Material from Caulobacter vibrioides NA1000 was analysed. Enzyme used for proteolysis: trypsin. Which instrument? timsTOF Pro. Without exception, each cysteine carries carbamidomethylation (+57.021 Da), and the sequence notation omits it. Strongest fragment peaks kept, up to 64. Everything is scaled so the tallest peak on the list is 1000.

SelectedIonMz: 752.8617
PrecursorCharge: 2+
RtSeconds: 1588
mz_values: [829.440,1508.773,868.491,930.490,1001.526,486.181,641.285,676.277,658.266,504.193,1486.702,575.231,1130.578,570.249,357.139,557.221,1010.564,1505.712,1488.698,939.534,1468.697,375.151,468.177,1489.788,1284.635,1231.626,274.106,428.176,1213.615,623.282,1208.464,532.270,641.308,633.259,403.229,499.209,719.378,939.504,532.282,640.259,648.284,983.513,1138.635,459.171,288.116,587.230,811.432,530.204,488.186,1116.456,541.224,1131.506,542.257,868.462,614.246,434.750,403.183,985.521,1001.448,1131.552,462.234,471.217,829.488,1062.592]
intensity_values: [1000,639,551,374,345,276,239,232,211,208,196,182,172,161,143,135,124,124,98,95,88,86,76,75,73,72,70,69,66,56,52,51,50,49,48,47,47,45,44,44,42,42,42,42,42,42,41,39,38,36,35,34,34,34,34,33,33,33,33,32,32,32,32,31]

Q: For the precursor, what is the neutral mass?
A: The neutral mass is 1503.709 Da, from (m/z − 1.00728) × 2.

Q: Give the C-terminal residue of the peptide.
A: The residue is arginine (R).

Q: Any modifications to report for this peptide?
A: No, nothing to report.

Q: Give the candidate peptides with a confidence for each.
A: SDATEATPSLEEVR (firm)

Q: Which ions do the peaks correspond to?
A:
* 274.106 = b3
* 357.139 = b4-H2O
* 375.151 = b4
* 403.183 = TEAT internal
* 403.229 = y3
* 486.181 = b5-H2O
* 504.193 = b5
* 532.270 = y4
* 557.221 = b6-H2O
* 575.231 = b6
* 648.284 = a7
* 658.266 = b7-H2O
* 676.277 = b7
* 811.432 = y7-H2O
* 829.440 = y7
* 930.490 = y8
* 983.513 = y9-H2O
* 1001.526 = y9
* 1130.578 = y10
* 1213.615 = y11-H2O
* 1231.626 = y11
* 1284.635 = y12-H2O

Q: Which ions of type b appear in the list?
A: b3, b4, b5, b6 and b7.

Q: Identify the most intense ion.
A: The peak at m/z 829.440 is the ion y7, which here means the last 7 residues (PSLEEVR), charge 1+.